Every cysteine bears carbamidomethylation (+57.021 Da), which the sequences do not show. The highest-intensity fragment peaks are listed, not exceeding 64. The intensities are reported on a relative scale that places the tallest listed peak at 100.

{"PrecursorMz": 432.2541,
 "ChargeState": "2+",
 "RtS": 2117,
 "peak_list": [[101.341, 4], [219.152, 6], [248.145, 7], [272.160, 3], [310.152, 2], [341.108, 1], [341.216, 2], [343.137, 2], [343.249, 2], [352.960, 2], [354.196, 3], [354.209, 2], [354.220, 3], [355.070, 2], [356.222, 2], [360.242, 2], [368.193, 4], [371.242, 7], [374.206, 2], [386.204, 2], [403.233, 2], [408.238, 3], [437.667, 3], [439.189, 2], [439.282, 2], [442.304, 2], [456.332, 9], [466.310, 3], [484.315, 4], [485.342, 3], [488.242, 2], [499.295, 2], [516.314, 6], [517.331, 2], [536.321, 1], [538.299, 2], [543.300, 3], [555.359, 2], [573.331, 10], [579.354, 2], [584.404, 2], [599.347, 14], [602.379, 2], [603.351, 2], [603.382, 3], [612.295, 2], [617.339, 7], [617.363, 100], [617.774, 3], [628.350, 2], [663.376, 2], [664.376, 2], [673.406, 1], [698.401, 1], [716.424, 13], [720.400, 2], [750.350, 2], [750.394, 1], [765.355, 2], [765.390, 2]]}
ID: FVTIRID (secure, 99%)
Modified residues: none | Molecular formula: C40H66N10O11 | Monoisotopic mass: 862.4913 Da | Cleavages seen: 4 of 6 | From protein: Probable periplasmic serine endoprotease DegP-like (BruAb1_1389, Q57CB4) | Residues whose order the peaks leave open: R5-D7
Explained peaks:
* 219.152 = a2
* 371.242 = int. TIR
* 386.204 = y3-NH3
* 403.233 = y3
* 499.295 = y4-NH3
* 516.314 = y4
* 599.347 = y5-H2O
* 617.363 = y5
* 716.424 = y6

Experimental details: In terms of species, the sample is from Brucella abortus. Experimental condition: material: cell lysate; extract: Strep-tag affinity pull-down of MpcA (MagStrep XT beads). The digesting enzyme was trypsin. Spectra from timsTOF Pro.